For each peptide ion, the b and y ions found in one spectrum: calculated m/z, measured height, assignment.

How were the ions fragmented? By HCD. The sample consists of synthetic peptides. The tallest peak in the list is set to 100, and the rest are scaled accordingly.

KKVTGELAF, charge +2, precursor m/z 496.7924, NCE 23
166.086 75 y1
237.123 43 y2
257.197 3 b2
350.207 6 y3
356.266 8 b3
378.734 16 b7^2
414.253 100 b8^2
457.313 7 b4
536.271 2 y5
637.319 4 y6
643.377 14 b6
736.388 2 y7
756.461 53 b7
827.499 84 b8
864.483 6 y8

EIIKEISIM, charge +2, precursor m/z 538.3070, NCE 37
150.058 100 y1
243.134 24 b2
263.142 18 y2
356.218 6 b3
484.313 7 b4
613.356 17 b5
720.396 4 y6
726.440 6 b6
813.472 16 b7
833.480 7 y7

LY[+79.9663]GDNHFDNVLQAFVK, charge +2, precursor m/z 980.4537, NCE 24
147.113 14 y1
246.181 50 y2
393.250 49 y3
464.287 71 y4
529.169 32 b4
592.345 54 y5
643.212 14 b5
705.429 19 y6
716.373 21 y12^2
748.814 15 b12^2
773.886 16 y13^2
780.271 55 b6
784.332 99 b13^2
802.397 100 y14^2
857.867 71 b14^2
907.401 50 b15^2
918.541 43 y8
923.912 43 y15^2
927.340 13 b7
1042.367 60 b8
1180.636 41 y10
1255.478 54 b10
1368.562 46 b11
1431.738 13 y12
1496.621 48 b12

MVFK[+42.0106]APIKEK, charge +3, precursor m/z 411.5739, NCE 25
147.113 3 y1
231.116 13 b2
276.155 2 y2
307.697 2 y5^2
343.216 1 y6^2
404.250 5 y3
428.269 12 y7^2
501.803 100 y8^2
517.334 1 y4
551.337 38 y9^2
614.387 21 y5
685.424 32 y6
855.530 8 y7

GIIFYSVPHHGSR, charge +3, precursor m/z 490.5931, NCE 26
171.113 18 b2
175.119 3 y1
284.197 19 b3
297.149 4 y5^2
319.172 6 y3
345.675 42 y6^2
395.209 8 y7^2
431.265 3 b4
438.725 18 y8^2
456.231 11 y4
520.257 89 y9^2
593.290 5 y5
593.791 100 y10^2
650.333 37 y11^2
690.343 87 y6
789.411 4 y7
876.443 17 y8
1039.507 6 y9

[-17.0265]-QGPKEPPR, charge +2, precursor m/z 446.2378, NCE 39
169.061 1 b2
175.119 29 y1
266.114 7 b3
272.172 8 y2
313.685 1 y5^2
362.211 3 y6^2
369.224 100 y3
390.722 1 y7^2
394.208 7 b4
498.267 19 y4
523.251 19 b5
620.304 3 b6
626.362 9 y5

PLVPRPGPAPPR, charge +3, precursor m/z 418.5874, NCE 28
175.119 2 y1
211.144 28 b2
310.213 5 b3
369.224 2 y3
424.248 1 y8^2
443.269 1 b9^2
472.775 92 y9^2
522.309 100 y10^2
578.851 80 y11^2
691.389 6 y7

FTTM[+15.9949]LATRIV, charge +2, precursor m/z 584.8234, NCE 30
118.086 17 y1
231.170 8 y2
249.123 32 b2
350.171 7 b3
387.271 16 y3
410.241 20 y7^2
460.765 42 y8^2
469.742 33 b8^2
488.319 53 y4
497.206 6 b4
511.289 6 y9^2
559.356 100 y5
672.440 97 y6
819.476 49 y7
920.523 56 y8
938.476 11 b8
1021.571 12 y9

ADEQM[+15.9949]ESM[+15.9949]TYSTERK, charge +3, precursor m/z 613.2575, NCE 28
147.113 3 y1
187.071 52 b2
267.156 1 y4^2
303.214 9 y2
310.672 6 y5^2
316.114 16 b3
392.203 7 y6^2
432.257 4 y3
442.727 7 y7^2
444.173 8 b4
516.245 8 y8^2
533.304 10 y4
559.761 37 y9^2
591.208 5 b5
620.336 44 y5
624.282 49 y10^2
697.800 100 y11^2
720.250 3 b6
761.829 46 y12^2
783.400 15 y6
807.283 1 b7
826.351 52 y13^2
883.864 23 y14^2
884.447 10 y7
954.318 1 b8
1031.483 2 y8
1055.366 2 b9
1118.515 4 y9
1247.557 2 y10

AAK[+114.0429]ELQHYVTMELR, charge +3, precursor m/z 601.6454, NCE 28
143.081 20 b2
175.119 6 y1
288.203 29 y2
314.177 2 b5^2
325.171 3 y5^2
385.219 32 b3
417.246 7 y3
446.735 16 b7^2
514.262 36 b4
524.766 29 y8^2
528.267 18 b8^2
548.286 16 y4
577.801 14 b9^2
588.795 6 y9^2
627.346 7 b5
628.325 6 b10^2
645.337 23 y10^2
649.334 83 y5
693.845 3 b11^2
709.858 84 y11^2
748.402 61 y6
755.405 11 b6
758.367 6 b12^2
830.927 100 y12^2
866.446 16 y13^2
892.464 7 b7
911.466 42 y7
1048.524 13 y8
1176.583 3 y9
1289.667 2 y10

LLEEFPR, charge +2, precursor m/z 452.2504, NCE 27
175.119 2 y1
227.175 23 b2
272.172 8 y2
356.218 2 b3
395.708 3 y6^2
419.240 12 y3
548.283 22 y4
677.325 100 y5
790.409 20 y6

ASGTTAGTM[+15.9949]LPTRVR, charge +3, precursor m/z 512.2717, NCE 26
159.076 23 b2
175.119 3 y1
216.098 7 b3
317.146 8 b4
418.193 2 b5
489.230 3 b6
495.282 4 y8^2
523.792 58 y9^2
559.311 68 y10^2
609.835 88 y11^2
660.359 19 y12^2
688.869 100 y13^2
732.385 22 y14^2